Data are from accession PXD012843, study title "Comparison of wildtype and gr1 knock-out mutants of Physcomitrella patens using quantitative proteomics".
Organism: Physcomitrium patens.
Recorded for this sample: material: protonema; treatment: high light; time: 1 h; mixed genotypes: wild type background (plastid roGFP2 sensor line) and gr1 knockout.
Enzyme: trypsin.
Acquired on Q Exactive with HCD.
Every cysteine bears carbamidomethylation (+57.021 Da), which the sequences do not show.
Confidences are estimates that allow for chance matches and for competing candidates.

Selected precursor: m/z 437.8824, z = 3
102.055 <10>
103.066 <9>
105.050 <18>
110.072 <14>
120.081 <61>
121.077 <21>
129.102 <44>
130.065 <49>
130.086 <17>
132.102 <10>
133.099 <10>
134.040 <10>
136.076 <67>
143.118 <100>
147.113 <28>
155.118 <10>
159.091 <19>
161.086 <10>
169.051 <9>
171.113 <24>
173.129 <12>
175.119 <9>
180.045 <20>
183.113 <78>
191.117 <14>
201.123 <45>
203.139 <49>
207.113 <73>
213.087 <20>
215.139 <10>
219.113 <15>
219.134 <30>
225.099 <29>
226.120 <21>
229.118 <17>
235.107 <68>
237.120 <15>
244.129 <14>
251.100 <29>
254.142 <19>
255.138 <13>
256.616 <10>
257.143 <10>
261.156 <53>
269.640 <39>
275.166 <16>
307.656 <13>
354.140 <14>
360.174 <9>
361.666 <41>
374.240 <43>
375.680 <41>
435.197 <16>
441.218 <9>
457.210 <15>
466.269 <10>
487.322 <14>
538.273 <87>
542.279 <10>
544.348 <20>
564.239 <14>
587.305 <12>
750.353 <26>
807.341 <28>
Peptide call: GIIDYPDPHER
Confidence: almost certain, 99%
Modified residues: none | Calculated monoisotopic mass: 1310.6255 Da | Explained intensity: 26% | Bond coverage: 6 of 10 | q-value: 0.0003 | Residues the ladder does not order: G1-I2, I3-D4, P6-D7, H9-E10
Explained peaks: 102.055 imm. E; 110.072 imm. H; 136.076 imm. Y; 143.118 a2+; 171.113 b2+; 175.119 y1+; 269.640 y4++; 375.680 y6++; 441.218 y3+; 457.210 y7++; 538.273 y4+; 750.353 y6+